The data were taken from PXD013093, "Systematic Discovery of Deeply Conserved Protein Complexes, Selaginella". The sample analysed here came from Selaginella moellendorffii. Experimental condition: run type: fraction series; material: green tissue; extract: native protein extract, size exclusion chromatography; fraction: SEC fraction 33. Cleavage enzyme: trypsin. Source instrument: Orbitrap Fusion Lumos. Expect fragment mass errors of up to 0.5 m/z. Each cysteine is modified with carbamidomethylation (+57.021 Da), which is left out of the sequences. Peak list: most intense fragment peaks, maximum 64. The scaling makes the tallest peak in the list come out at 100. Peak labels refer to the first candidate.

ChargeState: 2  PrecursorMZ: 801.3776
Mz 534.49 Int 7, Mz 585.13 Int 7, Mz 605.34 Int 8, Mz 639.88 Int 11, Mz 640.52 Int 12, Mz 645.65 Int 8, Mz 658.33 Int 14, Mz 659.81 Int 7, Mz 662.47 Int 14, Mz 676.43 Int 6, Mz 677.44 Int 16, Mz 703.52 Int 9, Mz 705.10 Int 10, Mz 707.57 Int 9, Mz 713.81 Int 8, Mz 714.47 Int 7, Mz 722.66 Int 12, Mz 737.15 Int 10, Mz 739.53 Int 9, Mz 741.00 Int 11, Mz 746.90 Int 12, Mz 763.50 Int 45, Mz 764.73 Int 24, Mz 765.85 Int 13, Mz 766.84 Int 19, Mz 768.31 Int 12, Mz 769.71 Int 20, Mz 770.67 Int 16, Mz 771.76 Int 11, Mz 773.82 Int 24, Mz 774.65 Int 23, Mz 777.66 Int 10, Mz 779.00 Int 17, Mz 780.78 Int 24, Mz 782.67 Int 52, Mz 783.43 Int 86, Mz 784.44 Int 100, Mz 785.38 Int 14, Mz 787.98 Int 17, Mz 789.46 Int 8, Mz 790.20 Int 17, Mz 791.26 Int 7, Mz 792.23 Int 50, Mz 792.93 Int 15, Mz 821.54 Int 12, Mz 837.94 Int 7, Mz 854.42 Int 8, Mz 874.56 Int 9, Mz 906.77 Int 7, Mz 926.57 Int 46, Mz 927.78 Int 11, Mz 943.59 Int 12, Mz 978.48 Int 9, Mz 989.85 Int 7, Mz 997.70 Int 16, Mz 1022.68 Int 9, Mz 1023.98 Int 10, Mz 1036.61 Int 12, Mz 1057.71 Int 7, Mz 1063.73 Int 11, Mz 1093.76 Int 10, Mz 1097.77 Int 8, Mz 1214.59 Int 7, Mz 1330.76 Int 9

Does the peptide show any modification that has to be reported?
No, there is none to report.

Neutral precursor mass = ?
1600.741 Da [(m/z − 1.00728) × 2].

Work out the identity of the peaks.
792.23 [parent-H2O²⁺], 926.57 [y8], 763.50 [y7], 997.70 [y9], 662.47 [y6], 722.66 [y13²⁺], 821.54 [b8-H2O], 1330.76 [y12], 605.34 [b6], 534.49 [y5], 676.43 [b7]

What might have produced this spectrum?
SAIMTTAYTQDNTGK [99%]

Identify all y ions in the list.
y5, y6, y7, y8, y9, y12 and y13.

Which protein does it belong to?
Uncharacterized protein AIR3L5b-2 (AIR3L5b-2, D8SHW7), residues 566 to 580; it is shared, with other genes numbering 1.

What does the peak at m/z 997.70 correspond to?
m/z 997.70 is labelled y9, which refers to the last 9 residues (AYTQDNTGK), charge 1+.